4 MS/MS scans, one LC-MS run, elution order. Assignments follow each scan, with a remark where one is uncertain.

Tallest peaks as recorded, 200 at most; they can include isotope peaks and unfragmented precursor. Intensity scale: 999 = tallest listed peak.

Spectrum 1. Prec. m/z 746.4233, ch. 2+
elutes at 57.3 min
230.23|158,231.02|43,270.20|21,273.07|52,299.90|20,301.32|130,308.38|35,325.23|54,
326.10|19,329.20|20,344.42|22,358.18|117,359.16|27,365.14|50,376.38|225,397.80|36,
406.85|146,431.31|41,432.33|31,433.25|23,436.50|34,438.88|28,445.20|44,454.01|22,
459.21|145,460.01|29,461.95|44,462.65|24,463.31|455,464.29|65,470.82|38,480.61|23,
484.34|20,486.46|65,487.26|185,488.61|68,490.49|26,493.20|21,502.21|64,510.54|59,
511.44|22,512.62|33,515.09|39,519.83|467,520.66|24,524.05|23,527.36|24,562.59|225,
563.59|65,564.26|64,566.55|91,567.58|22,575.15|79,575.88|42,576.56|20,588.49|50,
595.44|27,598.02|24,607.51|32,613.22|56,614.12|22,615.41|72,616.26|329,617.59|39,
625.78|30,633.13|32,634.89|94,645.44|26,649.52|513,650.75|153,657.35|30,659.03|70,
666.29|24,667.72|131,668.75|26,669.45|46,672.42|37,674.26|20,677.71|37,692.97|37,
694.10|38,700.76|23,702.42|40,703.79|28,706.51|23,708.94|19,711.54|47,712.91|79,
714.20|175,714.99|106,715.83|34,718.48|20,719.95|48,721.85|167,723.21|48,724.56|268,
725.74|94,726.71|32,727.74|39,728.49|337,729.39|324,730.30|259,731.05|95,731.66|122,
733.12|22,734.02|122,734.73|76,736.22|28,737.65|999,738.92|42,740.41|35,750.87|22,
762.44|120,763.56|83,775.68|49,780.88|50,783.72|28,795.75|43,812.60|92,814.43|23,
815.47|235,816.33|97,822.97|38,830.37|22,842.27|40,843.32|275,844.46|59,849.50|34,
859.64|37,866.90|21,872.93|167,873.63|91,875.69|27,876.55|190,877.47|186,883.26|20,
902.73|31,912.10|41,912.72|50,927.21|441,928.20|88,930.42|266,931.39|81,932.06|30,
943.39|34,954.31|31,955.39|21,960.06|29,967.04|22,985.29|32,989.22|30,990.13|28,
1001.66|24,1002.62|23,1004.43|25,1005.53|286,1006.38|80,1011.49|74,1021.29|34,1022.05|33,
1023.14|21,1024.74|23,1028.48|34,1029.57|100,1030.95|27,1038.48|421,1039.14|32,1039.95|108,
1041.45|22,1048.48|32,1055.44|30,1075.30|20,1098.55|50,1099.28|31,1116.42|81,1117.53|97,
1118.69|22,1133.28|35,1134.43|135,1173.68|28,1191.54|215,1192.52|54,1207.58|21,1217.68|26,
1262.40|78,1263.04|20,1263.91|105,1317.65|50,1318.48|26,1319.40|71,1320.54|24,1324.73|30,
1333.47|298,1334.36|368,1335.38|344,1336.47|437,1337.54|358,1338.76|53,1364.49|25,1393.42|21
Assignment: [TMT6plex]-AGQ[Deamidated]ENISVSK[TMT6plex] (probable, 90%); or [TMT6plex]-AGQEN[Deamidated]ISVSK[TMT6plex] (unlikely, 10%)
Theoretical neutral mass: 1490.8346 Da
Error: -1.7 ppm
Share of listed intensity explained: 30%
What each peak is (best match): 376.38 y(1)+, 463.31 y(2)+, 649.52 y(4)+, 762.44 y(5)+, 876.55 y(6)+, 1005.53 y(7)+, 1134.43 y(8)+, 1191.54 y(9)+, 301.32 b(1)+, 358.18 b(2)+, 487.26 b(3)+, 616.26 b(4)+, 843.32 b(6)+, 930.42 b(7)+, 1029.57 b(8)+, 1116.42 b(9)+, 1117.53 y(8)-NH3+, 1011.49 b(8)-H2O+, 1098.55 b(9)-H2O+, 459.21 a(3)+, 737.65 prec-H2O++, 464.29 y(2)+ isotope, 844.46 b(6)+ isotope, 931.39 b(7)+ isotope, 1006.38 y(7)+ isotope, 1118.69 y(8)-NH3+ isotope, 1192.52 y(9)+ isotope

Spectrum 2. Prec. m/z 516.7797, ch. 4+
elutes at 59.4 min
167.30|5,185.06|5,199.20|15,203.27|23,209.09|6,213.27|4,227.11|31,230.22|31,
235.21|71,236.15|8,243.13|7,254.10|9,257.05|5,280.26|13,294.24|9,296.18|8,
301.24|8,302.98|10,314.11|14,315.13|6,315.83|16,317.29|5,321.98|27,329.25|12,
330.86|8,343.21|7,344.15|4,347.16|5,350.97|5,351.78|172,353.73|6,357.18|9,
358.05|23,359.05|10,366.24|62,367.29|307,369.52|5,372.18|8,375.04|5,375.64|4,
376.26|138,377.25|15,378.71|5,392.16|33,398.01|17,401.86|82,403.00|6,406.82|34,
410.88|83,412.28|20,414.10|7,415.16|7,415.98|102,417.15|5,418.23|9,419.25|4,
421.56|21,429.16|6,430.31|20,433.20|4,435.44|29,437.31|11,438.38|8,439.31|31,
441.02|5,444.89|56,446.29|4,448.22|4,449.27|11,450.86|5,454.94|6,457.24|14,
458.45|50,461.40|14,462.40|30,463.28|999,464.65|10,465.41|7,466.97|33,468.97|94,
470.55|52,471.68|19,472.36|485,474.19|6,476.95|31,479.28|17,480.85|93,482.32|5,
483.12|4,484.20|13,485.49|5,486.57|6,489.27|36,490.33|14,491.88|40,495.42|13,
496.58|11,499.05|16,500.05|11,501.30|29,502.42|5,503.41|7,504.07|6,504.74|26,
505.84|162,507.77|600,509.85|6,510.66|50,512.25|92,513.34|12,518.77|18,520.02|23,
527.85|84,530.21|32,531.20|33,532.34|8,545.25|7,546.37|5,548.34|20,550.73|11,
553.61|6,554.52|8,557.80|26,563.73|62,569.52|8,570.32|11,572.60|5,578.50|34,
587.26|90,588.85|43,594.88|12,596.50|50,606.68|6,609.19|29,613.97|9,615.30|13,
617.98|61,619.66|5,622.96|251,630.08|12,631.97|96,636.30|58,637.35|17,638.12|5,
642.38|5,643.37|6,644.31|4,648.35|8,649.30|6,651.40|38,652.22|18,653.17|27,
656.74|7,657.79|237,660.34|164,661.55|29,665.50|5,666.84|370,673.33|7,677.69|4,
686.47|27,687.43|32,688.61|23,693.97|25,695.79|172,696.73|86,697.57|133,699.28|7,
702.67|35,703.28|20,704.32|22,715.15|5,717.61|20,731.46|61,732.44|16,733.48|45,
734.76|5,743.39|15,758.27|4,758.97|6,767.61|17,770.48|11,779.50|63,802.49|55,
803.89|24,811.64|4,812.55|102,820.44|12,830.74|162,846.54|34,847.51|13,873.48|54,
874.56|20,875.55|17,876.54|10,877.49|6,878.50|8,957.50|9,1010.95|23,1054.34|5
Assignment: [TMT6plex]-SLTEAAAHPHSPEMK[TMT6plex] (confident, 99%)
Theoretical neutral mass: 2063.0876 Da
Error: +1.0 ppm
Share of listed intensity explained: 28%
What each peak is: 376.26 y(1)+, 636.30 y(3)+, 733.48 y(4)+, 367.29 y(4)++, 410.88 y(5)++, 527.85 y(7)++, 596.50 y(8)++, 631.97 y(9)++, 468.97 y(11)+++, 531.20 b(3)+, 660.34 b(4)+, 731.46 b(5)+, 873.48 b(7)+, 505.84 b(8)++, 666.84 b(11)++, 779.50 b(13)++, 587.26 y(8)-H2O++, 412.28 b(2)-H2O+, 401.86 b(6)++ or y(5)-H2O++, 622.96 b(10)++ or y(9)-H2O++, 377.25 y(1)+ isotope, 532.34 b(3)+ isotope, 637.35 y(3)+ isotope, 732.44 b(5)+ isotope

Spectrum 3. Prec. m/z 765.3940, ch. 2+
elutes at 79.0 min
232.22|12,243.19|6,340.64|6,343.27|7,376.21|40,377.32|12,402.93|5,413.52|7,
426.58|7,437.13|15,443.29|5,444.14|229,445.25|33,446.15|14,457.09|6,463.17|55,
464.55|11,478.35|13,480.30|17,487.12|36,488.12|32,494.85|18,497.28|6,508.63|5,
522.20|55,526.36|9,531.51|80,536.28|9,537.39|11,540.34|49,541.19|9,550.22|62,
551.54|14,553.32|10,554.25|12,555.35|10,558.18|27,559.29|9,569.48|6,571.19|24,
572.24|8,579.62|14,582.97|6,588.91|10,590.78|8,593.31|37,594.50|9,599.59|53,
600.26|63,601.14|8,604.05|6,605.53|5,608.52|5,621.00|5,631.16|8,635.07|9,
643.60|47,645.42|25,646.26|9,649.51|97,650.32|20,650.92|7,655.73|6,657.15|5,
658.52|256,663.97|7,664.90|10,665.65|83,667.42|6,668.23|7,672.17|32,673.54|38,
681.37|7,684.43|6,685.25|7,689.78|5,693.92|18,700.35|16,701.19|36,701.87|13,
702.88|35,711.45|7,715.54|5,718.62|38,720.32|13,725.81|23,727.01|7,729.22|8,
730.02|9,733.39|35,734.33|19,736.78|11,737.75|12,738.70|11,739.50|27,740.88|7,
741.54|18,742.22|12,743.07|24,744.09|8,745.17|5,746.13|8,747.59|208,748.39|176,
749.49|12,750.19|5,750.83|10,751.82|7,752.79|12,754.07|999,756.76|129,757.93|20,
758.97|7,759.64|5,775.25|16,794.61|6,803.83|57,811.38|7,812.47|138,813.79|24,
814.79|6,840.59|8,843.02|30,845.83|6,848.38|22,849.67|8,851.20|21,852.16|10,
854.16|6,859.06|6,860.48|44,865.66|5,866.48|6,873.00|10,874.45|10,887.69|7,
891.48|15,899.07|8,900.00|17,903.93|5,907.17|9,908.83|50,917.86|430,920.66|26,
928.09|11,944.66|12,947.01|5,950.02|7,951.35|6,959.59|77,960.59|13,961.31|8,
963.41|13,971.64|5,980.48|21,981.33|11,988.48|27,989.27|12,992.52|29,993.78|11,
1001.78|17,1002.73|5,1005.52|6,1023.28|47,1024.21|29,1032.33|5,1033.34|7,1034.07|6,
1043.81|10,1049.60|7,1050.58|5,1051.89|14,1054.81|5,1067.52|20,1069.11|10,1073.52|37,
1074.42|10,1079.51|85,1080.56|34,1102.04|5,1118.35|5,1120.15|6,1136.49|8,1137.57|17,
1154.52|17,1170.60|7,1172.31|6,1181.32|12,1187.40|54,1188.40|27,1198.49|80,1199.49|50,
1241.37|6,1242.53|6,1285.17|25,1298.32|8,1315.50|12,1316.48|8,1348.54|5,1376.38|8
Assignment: TIQNNFFDSSK[TMT6plex] (confident, 99%)
Theoretical neutral mass: 1528.7725 Da
Error: +0.6 ppm
Share of listed intensity explained: 17%
What each peak is: 376.21 y(1)+, 463.17 y(2)+, 550.22 y(3)+, 665.65 y(4)+, 812.47 y(5)+, 959.59 y(6)+, 1073.52 y(7)+, 658.52 y(9)++, 571.19 b(5)+, 980.48 b(8)+, 649.51 y(9)-H2O++, 701.19 b(6)-NH3+, 848.38 b(7)-NH3+, 377.32 y(1)+ isotope, 572.24 b(5)+ isotope, 960.59 y(6)+ isotope, 981.33 b(8)+ isotope, 1074.42 y(7)+ isotope

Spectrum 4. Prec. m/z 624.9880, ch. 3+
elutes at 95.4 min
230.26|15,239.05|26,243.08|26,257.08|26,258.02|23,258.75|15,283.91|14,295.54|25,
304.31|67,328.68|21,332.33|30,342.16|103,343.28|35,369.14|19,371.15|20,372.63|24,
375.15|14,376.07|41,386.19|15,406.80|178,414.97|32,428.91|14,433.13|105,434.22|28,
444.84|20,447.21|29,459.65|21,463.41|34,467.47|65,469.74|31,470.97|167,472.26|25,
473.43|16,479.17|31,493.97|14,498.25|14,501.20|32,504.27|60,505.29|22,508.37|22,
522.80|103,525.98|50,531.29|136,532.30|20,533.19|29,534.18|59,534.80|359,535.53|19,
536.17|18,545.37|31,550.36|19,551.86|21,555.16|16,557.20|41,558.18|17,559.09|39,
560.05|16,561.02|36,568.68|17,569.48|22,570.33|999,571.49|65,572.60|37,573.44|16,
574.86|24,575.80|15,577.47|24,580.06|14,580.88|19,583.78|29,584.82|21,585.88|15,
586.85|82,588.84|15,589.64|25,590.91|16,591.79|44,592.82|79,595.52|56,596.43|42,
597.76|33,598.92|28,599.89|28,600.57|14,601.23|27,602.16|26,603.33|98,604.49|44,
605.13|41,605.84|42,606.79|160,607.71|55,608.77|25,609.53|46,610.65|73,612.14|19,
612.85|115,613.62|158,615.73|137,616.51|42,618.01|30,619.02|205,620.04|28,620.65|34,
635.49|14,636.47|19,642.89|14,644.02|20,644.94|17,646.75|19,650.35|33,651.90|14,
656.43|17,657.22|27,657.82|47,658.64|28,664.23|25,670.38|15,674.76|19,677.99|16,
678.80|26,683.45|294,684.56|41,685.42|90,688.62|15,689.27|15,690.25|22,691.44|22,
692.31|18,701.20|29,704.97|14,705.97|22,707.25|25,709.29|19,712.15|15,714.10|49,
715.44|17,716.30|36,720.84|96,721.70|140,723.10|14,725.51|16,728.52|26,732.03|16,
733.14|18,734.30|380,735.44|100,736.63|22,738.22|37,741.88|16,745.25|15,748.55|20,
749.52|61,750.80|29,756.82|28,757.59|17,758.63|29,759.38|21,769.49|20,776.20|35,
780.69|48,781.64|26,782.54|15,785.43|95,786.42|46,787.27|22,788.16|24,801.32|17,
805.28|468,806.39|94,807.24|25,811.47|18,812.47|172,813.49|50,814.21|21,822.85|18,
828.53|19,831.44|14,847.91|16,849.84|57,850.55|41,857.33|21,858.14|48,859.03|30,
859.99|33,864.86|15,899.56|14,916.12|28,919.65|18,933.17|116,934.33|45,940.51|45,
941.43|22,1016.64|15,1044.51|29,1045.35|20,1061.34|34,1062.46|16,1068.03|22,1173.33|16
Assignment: [TMT6plex]-IQVLQ[Deamidated]QQADDAEER (likely, 70%); or [TMT6plex]-IQ[Deamidated]VLQQQADDAEER (unlikely, 25%)
What each peak is (best match): 433.13 y(3)+, 504.27 y(4)+, 734.30 y(6)+, 805.28 y(7)+, 1061.34 y(9)+, 531.29 y(9)++, 683.45 b(4)+, 342.16 b(4)++, 812.47 b(5)+, 406.80 b(5)++, 940.51 b(6)+, 470.97 b(6)++, 534.80 b(7)++, 685.42 b(10)++, 720.84 b(11)++, 785.43 b(12)++, 586.85 y(10)-H2O++, 570.33 b(3)+ or b(8)++, 434.22 y(3)+ isotope, 505.29 y(4)+ isotope, 684.56 b(4)+ isotope, 735.44 y(6)+ isotope, 806.39 y(7)+ isotope, 813.49 b(5)+ isotope, 941.43 b(6)+ isotope, 1062.46 y(9)+ isotope

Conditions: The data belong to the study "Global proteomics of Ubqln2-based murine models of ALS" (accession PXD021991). Organisms in this study: Homo sapiens and Mus musculus. Experimental condition: material: hippocampus; tmt channels: Ubqln2 knockout and wild type littermates mixed; method: TMT10-plex SPS-MS3, Orbitrap Fusion; fraction: 3. Proteolysis was carried out with trypsin. Fragmented by CID. Fragment tolerance: 0.5 m/z.